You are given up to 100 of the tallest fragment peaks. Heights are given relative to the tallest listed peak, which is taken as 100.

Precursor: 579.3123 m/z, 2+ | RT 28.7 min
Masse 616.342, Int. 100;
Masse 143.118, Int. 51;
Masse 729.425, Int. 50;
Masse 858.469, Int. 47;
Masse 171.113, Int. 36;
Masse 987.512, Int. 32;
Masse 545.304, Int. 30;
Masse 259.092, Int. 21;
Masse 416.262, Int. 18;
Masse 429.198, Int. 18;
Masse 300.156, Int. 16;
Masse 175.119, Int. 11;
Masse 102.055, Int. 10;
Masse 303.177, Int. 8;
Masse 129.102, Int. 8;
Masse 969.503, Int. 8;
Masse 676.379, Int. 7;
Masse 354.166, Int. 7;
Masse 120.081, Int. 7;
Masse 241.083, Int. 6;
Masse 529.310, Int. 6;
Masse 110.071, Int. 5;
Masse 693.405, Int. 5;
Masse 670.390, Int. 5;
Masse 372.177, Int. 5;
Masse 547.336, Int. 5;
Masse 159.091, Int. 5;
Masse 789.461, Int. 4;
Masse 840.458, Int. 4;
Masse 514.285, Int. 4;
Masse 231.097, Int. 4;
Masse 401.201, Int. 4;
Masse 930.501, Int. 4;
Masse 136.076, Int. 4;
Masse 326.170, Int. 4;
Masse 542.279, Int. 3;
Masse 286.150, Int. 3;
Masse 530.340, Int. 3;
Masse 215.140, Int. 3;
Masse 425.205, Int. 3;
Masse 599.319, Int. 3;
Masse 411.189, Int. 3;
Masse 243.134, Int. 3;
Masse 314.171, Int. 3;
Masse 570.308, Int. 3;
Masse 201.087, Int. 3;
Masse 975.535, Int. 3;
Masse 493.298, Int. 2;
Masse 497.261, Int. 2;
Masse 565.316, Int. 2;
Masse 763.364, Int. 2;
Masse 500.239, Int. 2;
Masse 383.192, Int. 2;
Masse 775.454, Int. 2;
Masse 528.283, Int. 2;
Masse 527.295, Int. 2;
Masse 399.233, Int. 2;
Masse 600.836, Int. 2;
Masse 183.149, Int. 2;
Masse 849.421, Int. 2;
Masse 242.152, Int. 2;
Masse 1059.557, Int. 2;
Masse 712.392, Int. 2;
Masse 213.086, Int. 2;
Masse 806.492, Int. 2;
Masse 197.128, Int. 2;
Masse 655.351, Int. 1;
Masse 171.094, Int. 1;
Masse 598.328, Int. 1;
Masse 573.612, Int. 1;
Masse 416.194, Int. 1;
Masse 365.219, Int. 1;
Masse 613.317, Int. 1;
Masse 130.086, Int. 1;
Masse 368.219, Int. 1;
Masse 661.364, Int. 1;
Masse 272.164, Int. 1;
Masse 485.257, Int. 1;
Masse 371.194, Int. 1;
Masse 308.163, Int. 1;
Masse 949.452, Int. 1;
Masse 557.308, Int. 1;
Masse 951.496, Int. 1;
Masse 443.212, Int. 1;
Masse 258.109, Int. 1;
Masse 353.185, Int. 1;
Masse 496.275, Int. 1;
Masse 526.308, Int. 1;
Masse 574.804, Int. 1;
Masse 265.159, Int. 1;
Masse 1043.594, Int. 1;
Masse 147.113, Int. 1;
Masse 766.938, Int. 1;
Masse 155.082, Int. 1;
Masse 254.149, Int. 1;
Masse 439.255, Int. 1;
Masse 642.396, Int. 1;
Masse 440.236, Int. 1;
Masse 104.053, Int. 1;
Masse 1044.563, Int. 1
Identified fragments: y1 +R (175.119); y2 +Q (303.177); y3 +L (416.262); y4 +E (545.304); y5 +A (616.342); y6 +I (729.425); y6(2+) (365.219); y7 +E (858.469); y8 +E (987.512); b2 +GL (171.113); b3 +E (300.156); b4 +E (429.198); b5 +I (542.279); b6 +A (613.317); y2-NH3 (286.150); y3-NH3 (399.233); y4-H2O (527.295); y4-NH3 (528.283); y5-H2O (598.328); y5-NH3 (599.319); y6-NH3 (712.392); y7-H2O (840.458); y8-H2O (969.503); y8-H2O(2+) (485.257); b4-H2O (411.189); a2 (143.118); a3 (272.164); a4 (401.201); a5 (514.285); precursor-H2O(2+) (570.308); internal-AE (201.087); internal-LE-CO (215.140); internal-EE-CO (231.097); internal-EE-H2O (241.083); internal-LQ (242.152); internal-LE (243.134); internal-EE (259.092); internal-EIA (314.171); internal-ELQ-H2O (353.185); internal-LEE-H2O (354.166); internal-ELQ (371.194); internal-LEE (372.177); internal-EEIA (443.212); imm E (102.055)
Peptide call: GLEEIAELQR
Assignment confidence: 0.99
Other contenders: none
Chemical formula: C49H84N14O18
Calculated mass: 1156.6088 Da
Mass error: +1.1 ppm
Backbone bonds with an ion: 8 of 9
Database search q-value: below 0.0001
Protein: Ribonuclease PH (rph, B2UNC2)
Residues: 236-245
Order not fixed by the main ion series: G1-L2

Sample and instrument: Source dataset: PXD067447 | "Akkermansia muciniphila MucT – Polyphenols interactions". Organism(s): Akkermansia muciniphila ATCC BAA-835. Experimental condition: strain: MucT (ATCC BAA-835); material: cells; medium: basal medium; treatment: vehicle control; time: 12 h. The proteins underwent trypsin digestion. Which instrument and fragmentation? Orbitrap Exploris 480 and HCD.